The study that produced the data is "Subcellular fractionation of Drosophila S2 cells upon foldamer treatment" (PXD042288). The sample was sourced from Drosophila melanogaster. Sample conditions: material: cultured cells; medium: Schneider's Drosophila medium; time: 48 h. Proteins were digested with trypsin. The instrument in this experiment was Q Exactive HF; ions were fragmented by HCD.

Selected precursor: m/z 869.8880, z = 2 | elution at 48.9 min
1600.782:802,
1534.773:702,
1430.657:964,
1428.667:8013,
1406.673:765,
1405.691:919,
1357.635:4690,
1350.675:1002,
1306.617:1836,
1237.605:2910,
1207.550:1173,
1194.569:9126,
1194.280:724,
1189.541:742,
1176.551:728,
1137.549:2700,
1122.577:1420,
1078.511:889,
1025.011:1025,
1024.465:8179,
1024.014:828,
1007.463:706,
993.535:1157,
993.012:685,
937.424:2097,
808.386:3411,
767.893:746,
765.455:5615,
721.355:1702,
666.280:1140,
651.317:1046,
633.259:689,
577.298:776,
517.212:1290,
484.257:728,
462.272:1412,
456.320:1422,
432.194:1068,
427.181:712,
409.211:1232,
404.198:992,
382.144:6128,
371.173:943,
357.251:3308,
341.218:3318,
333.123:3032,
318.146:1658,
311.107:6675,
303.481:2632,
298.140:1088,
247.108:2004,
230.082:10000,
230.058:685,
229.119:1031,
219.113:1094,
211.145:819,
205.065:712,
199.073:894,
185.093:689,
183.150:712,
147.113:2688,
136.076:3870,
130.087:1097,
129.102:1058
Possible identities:
1) YM[+15.9949]AYGLSESGSDW[+15.9949]IK | medium, 75%
Identified fragments:
1194.569: y11
1024.465: y9
1428.667: y13
311.107: b2
382.144: b3
1357.635: y12
136.076: immonium Y
808.386: y7
1137.549: y10
147.113: y1
937.424: y8
247.108: b2-64
721.355: y6
318.146: b3-64
462.272: y3
130.087: y1-17
129.102: y1-18
651.317: b6-64
577.298: y4
1176.551: y11-18